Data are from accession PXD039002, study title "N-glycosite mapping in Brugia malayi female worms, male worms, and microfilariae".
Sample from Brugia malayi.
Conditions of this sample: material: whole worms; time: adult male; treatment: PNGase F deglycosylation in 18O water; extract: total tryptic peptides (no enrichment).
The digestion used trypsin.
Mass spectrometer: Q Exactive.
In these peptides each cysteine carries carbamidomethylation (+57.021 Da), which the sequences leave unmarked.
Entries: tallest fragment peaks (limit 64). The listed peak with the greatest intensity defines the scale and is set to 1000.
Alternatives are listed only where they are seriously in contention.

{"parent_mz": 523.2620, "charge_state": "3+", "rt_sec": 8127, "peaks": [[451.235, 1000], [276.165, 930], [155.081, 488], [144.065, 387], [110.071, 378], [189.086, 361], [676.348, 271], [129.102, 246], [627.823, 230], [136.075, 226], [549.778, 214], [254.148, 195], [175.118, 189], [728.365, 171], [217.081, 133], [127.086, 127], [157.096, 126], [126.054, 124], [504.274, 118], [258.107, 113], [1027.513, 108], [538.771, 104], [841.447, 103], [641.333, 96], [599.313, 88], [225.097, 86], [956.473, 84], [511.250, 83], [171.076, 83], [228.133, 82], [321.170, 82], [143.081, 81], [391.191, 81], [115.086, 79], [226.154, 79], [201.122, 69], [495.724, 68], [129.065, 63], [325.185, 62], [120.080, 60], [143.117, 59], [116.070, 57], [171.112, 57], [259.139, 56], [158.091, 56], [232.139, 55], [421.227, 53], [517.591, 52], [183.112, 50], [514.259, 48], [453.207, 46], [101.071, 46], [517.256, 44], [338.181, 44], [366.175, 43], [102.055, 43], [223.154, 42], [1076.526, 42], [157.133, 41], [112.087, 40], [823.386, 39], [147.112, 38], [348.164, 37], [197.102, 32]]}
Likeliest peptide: DTPGVAADLSHIDTR
Confidence: 99%
Mods: none | Protein: Malate dehydrogenase (bma-mdh-2, A0A0H5SP26) | Residues: 102-116 | Taxon: Brugia malayi | Precursor neutral mass: 1566.764 Da
Explained peaks: [(110.071, "imm(H)"), (112.087, "imm(R-NH3)"), (115.086, "internal AA-CO"), (127.086, "internal PG-CO"), (129.102, "internal GV-CO"), (143.081, "internal AA"), (143.117, "internal VA-CO"), (155.081, "internal PG"), (157.096, "internal GV"), (158.091, "y1-NH3"), (171.112, "internal VA"), (175.118, "y1"), (183.112, "internal LS-H2O"), (189.086, "a2"), (197.102, "internal SH-CO"), (201.122, "internal LS"), (217.081, "b2"), (225.097, "internal SH"), (228.133, "internal GVA"), (254.148, "internal PGV"), (258.107, "internal AAD"), (259.139, "y2-NH3"), (276.165, "y2"), (321.170, "y5++"), (325.185, "internal PGVA"), (338.181, "internal LSH"), (366.175, "internal HID"), (391.191, "y3"), (421.227, "y7++"), (451.235, "y13+++"), (453.207, "internal DLSH"), (504.274, "y4"), (511.250, "internal PGVAAD"), (514.259, "y9++"), (517.256, "prec-H2O+++"), (517.591, "prec-H2O+++ 13C"), (549.778, "y10++"), (599.313, "y11++"), (627.823, "y12++"), (641.333, "y5"), (676.348, "y13++"), (728.365, "y6"), (841.447, "y7"), (956.473, "y8"), (1027.513, "y9")]